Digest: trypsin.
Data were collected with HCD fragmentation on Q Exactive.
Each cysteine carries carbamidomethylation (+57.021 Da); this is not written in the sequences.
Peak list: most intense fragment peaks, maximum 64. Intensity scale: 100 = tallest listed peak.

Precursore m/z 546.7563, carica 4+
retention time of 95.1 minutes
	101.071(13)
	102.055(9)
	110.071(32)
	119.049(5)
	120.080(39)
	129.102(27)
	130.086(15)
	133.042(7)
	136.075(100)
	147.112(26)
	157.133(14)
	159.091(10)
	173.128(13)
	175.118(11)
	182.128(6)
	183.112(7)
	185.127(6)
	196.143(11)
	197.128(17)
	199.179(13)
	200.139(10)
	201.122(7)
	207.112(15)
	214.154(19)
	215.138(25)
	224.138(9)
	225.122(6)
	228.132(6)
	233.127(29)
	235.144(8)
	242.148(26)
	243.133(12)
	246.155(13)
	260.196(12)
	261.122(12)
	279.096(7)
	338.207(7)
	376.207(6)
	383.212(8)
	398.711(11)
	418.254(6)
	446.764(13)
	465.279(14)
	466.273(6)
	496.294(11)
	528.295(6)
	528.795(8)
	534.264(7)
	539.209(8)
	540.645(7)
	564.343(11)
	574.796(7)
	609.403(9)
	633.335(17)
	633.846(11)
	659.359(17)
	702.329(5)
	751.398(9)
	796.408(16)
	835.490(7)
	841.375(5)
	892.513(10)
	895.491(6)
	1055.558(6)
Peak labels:
- 136.075: imm Y
- 120.080: imm F
- 110.071: imm H
- 215.138: a2
- 659.359: y5
- 796.408: y6
- 246.155: y2
- 243.133: b2
- 175.118: y1
- 398.711: y6++
- 496.294: y4
- 102.055: imm E
- 383.212: y3
- 539.209: PYYD internal
- 133.042: imm C(cam)
- 225.122: b2-H2O
- 895.491: y7
- 841.375: y13++
- 702.329: y11++
Top candidate: IEPYYDCSNFVHYIHAR
Probability: 0.99
Modifications: only the fixed ones
Elemental formula: C100H138N26O28S
Monoisotopic mass: 2182.9895 Da
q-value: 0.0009
Observed mass: 2182.996 Da
Order not fixed by the main ion series: I1-E2, P3-Y4, Y5-D6, C7-F10